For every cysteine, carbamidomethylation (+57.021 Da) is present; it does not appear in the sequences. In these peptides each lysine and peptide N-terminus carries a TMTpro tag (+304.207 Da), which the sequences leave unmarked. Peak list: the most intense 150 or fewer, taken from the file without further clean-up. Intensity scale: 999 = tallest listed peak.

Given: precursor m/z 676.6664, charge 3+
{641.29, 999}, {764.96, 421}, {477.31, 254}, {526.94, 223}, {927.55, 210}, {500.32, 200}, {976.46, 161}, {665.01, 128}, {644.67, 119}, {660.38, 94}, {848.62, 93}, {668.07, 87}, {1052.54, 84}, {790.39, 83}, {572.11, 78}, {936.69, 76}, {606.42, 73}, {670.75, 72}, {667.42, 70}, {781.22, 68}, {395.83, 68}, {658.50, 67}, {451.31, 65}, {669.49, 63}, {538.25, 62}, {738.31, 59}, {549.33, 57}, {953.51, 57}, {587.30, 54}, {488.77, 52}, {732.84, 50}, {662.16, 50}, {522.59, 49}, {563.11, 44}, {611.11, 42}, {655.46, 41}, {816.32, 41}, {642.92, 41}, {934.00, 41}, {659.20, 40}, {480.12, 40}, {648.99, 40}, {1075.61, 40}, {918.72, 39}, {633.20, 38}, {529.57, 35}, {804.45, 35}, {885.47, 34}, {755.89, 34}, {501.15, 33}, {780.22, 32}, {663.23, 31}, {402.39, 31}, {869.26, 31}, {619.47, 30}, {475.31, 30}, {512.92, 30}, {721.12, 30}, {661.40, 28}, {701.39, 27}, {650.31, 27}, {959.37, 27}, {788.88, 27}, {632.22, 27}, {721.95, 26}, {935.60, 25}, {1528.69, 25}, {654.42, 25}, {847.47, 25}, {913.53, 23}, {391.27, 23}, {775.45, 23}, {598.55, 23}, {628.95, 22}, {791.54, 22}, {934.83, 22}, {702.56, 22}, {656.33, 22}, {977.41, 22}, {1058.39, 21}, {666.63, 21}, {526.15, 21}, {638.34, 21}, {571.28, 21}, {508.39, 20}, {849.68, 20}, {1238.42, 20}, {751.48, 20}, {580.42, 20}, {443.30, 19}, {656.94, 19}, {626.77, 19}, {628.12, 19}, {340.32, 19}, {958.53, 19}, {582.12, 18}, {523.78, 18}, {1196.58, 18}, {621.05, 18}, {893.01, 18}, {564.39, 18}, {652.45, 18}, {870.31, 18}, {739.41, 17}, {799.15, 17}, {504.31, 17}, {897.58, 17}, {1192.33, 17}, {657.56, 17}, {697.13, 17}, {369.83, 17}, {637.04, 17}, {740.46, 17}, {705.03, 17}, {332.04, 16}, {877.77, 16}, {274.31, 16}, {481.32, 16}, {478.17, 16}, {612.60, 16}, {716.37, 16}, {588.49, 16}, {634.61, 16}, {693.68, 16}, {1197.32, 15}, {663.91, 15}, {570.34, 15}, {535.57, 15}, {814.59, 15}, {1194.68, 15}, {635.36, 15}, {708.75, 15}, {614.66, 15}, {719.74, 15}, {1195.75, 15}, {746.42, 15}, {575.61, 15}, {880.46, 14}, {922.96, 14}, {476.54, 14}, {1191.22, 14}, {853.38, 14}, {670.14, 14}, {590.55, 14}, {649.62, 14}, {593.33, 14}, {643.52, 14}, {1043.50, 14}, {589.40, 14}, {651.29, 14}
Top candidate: PM[Oxidation]LQYVCDNSPEVR
Confidence: 0.98
Molecular formula: C80[13C]7H139N21[15N]2O28S2
Mass error: -0.2 ppm
Matched intensity: 31%
Protein match: Importin-5 (IPO5, O00410)
Position in protein: 909-922
Residues the ladder does not order: L3-Q4, P11-V13
Assigned peaks: b1 = 402.39; b5++ = 477.31; y8++ = 488.77; y4 = 500.32; y4 iso1 = 501.15; b6++ = 526.94; y9++ = 538.25; b2 = 549.33; y5 = 587.30; y5 iso1 = 588.49; y6 = 701.39; b10++ = 764.96; b4 = 790.39; b4 iso1 = 791.54; y7 = 816.32; b13++ = 927.55; b5 = 953.51; y8 = 976.46; y8 iso1 = 977.41; b6 = 1052.54; y9 = 1075.61; b10 = 1528.69

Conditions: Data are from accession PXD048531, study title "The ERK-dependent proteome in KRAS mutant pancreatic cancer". Derived from Homo sapiens. Sample conditions: material: cultured cells; health: pancreatic ductal adenocarcinoma (KRAS mutant); extract: total peptides (global proteome); multiplexed conditions: SCH772984 1 uM vs vehicle (DMSO), 1 h and 24 h; fraction: 16. Digestion enzyme: trypsin. Data were collected with CID fragmentation on Orbitrap Fusion Lumos. Expect fragment mass errors of up to 0.5 m/z.